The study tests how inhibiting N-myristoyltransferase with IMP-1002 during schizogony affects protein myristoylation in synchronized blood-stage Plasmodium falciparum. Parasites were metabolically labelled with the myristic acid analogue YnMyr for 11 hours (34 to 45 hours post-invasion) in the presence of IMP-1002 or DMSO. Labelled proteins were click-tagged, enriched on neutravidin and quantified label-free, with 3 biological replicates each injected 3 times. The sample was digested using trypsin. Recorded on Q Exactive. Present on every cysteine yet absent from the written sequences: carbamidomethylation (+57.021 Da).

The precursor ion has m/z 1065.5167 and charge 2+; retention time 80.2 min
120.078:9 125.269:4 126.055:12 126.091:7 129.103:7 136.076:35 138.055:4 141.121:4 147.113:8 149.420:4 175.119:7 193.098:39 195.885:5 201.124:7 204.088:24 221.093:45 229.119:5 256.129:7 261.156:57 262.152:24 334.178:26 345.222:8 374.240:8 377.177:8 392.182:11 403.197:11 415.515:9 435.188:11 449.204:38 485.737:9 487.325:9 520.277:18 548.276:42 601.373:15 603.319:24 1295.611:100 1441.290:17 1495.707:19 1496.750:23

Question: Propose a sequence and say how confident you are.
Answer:
1. GYLDVSSISTDDEFNLINK | 0.99

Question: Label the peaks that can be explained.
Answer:
* 147.11 = y1 +K
* 261.16 = y2 +N
* 374.24 = y3 +I
* 487.33 = y4 +L
* 601.37 = y5 +N
* 1295.61 = y11
* 221.09 = b2 +GY
* 334.18 = b3 +L
* 449.20 = b4 +D
* 548.28 = b5 +V
* 129.10 = y1-H2O
* 193.10 = a2
* 520.28 = a5
* 201.12 = SI internal
* 229.12 = LD internal
* 392.18 = YLD internal
* 136.08 = immonium Y

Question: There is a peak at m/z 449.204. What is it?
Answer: At m/z 449.204 the ion is b4, which denotes the first 4 residues (GYLD), charge 1+.

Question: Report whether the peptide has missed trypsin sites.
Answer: There are none.

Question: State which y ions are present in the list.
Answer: y1, y2, y3, y4, y5 and y11.

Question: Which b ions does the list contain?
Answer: b2, b3, b4 and b5.